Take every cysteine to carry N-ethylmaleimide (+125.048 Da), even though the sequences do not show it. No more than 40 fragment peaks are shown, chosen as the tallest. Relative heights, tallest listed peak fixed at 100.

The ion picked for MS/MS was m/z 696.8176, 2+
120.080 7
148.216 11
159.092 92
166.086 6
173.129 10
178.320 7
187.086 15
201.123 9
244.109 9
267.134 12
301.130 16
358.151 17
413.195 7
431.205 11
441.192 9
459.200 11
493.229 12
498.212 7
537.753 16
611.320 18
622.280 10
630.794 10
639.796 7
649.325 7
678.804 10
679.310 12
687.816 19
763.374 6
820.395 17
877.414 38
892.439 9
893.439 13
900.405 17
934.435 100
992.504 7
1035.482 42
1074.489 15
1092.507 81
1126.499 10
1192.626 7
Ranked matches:
- GGWGTGGGNRPETF | 99%
Monoisotopic mass: 1391.6218 Da | Error: -0.8 ppm | Precursor neutral mass: 1391.621 Da | Termini: one end was not made by the enzyme | Residues whose order the peaks leave open: P11-E12
Ions assigned:
- immonium F, 120.080
- immonium W, 159.092
- y1, 166.086
- int. GW, 244.109
- y2, 267.134
- b3, 301.130
- b4, 358.151
- a5, 431.205
- b5-H2O, 441.192
- b5, 459.200
- y4, 493.229
- b6-H2O, 498.212
- y11-H2O++, 537.753
- y12-H2O++, 630.794
- y12++, 639.796
- y5, 649.325
- p-H2O++, 687.816
- y6, 763.374
- y7, 820.395
- y8, 877.414
- b10, 900.405
- y9, 934.435
- y10, 1035.482
- y11-H2O, 1074.489
- y11, 1092.507
- b12, 1126.499

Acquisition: The study's record names Yarrowia lipolytica and Rhodotorula toruloides. Experimental condition: strain: IFO0880; material: cells; method: label-free data-dependent acquisition, Orbitrap Fusion Lumos. The digest was prepared with trypsin. The fragmentation method was HCD.